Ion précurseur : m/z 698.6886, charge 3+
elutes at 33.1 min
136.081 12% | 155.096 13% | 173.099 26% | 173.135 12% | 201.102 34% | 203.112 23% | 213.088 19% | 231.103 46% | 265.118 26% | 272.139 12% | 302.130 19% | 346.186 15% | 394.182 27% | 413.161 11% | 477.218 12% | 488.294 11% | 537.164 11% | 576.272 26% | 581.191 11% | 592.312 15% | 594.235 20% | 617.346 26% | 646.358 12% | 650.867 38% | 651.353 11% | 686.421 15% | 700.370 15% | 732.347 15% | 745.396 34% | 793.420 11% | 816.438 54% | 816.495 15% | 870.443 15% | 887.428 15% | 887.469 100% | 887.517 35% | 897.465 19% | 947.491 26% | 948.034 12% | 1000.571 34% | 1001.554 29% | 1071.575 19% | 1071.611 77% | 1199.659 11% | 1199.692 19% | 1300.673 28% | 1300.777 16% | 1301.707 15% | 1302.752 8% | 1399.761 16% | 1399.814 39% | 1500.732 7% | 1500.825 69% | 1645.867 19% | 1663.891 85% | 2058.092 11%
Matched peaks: 488.294 = y4, 617.346 = y5 +E, 745.396 = y6 +Q, 816.438 = y7 +A, 887.469 = y8 +A, 1000.571 = y9 +L, 1071.575 = y10 +A, 1199.659 = y11 +Q, 1300.673 = y12 +T, 650.867 = y12²⁺, 1399.761 = y13 +V, 700.370 = y13²⁺, 1500.825 = y14 +T, 1663.891 = y15 +Y, 947.491 = y17²⁺ +TE, 302.130 = b3 +AET, 594.235 = b5 +EY, 870.443 = y8-NH3, 1645.867 = y15-H2O, 413.161 = b4-H2O, 265.118 = YT internal
Interpretation: AETEYTVTQALAAQEANKR
P(correct): 75%
Competing matches: AETEYTVTQAIAAQEANKR 25%
I/L variants: identical fragment masses.
Precursor neutral mass: 2093.044 Da

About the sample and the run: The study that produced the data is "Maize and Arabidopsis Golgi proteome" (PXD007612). The study covers Arabidopsis thaliana and Zea mays. Sucrose-gradient flotation centrifugation of membranes, optional free-flow electrophoresis fractionation, acetone precipitation, overnight trypsin digestion; nanoLC on C18 ChromXP trap and analytical columns (120 min) coupled to a TripleTOF 5600 plus. Enzyme: trypsin. Note that the instrument was TripleTOF 5600.